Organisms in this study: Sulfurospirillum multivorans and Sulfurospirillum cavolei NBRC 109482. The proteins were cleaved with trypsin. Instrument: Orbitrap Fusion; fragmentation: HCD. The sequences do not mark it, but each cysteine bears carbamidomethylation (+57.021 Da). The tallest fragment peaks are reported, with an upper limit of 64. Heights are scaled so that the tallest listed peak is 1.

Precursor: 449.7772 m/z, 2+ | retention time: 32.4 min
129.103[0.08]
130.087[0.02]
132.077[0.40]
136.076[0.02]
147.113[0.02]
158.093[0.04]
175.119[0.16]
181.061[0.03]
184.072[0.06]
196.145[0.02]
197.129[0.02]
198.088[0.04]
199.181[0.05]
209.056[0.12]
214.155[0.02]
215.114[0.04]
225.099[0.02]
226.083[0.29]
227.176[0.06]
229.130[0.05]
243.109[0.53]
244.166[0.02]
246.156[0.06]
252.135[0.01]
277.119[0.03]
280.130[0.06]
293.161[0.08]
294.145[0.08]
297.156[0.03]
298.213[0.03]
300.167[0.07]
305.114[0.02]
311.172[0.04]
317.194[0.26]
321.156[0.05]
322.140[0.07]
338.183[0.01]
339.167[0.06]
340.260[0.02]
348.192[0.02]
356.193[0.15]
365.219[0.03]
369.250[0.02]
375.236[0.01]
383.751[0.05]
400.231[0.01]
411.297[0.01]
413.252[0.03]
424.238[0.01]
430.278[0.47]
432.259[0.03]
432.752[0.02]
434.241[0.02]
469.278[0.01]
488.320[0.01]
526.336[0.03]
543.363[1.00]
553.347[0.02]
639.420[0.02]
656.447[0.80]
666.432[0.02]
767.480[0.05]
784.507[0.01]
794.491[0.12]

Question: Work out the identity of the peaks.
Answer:
y1	175.119
y2	246.156
y3	317.194
y4	430.278
y5	543.363
y6	656.447
y7	784.507
b2	243.109
b3	356.193
b4	469.278
y1-17	158.093
y2-17	229.130
y3-17	300.167
y4-17	413.252
y5-17	526.336
y6-17	639.420
y7-17	767.480
b2-18	225.099
b2-17	226.083
b3-18	338.183
b3-17	339.167
a2	215.114
IL-28 internal	199.181
IL internal	227.176
LLA internal	298.213
ILL internal	340.260
LLAA internal	369.250
ILLA internal	411.297

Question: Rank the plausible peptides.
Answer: NQILLAAR
Confidence: almost certain, 99%
Runners-up: none